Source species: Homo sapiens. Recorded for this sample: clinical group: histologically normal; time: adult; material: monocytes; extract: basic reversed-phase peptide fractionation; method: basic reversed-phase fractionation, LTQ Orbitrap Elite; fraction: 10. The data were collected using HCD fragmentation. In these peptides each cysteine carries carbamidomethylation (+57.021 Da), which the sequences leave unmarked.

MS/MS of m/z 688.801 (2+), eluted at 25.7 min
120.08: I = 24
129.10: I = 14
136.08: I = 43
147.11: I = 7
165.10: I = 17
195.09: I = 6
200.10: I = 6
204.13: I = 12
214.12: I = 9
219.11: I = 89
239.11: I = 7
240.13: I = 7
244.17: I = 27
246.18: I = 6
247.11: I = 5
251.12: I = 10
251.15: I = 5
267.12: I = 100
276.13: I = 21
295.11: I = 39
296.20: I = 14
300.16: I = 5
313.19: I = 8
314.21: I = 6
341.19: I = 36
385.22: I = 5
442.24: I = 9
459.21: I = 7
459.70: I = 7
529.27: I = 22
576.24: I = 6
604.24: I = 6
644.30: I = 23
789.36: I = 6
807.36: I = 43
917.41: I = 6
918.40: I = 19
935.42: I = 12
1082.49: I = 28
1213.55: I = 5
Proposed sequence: YMFQYDSTHGK
P(correct): 0.99
Runners-up: none
Mods: none
Elemental formula: C62H85N15O19S
Backbone bonds with an ion: 9 of 10
Source protein: Glyceraldehyde-3-phosphate dehydrogenase (GAPDH, P04406)
Location: 45-55
Protein's organism: Homo sapiens
Observed mass: 1375.587 Da
Fragment ions:
120.08: I = 24 [immonium F]
129.10: I = 14 [y1-H2O]
136.08: I = 43 [immonium Y]
147.11: I = 7 [y1]
165.10: I = 17 [?]
195.09: I = 6 [int(HG)]
200.10: I = 6 [?]
204.13: I = 12 [y2]
214.12: I = 9 [?]
219.11: I = 89 [?]
239.11: I = 7 [int(TH)]
240.13: I = 7 [?]
244.17: I = 27 [?]
246.18: I = 6 [?]
247.11: I = 5 [?]
251.12: I = 10 [?]
251.15: I = 5 [?]
267.12: I = 100 [a2]
276.13: I = 21 [int(FQ)]
295.11: I = 39 [b2]
296.20: I = 14 [?]
300.16: I = 5 [?]
313.19: I = 8 [?]
314.21: I = 6 [?]
341.19: I = 36 [y3]
385.22: I = 5 [?]
442.24: I = 9 [y4]
459.21: I = 7 [y8-H2O^2]
459.70: I = 7 [y8-NH3^2]
529.27: I = 22 [y5]
576.24: I = 6 [?]
604.24: I = 6 [?]
644.30: I = 23 [y6]
789.36: I = 6 [y7-H2O]
807.36: I = 43 [y7]
917.41: I = 6 [y8-H2O]
918.40: I = 19 [y8-NH3]
935.42: I = 12 [y8]
1082.49: I = 28 [y9]
1213.55: I = 5 [?]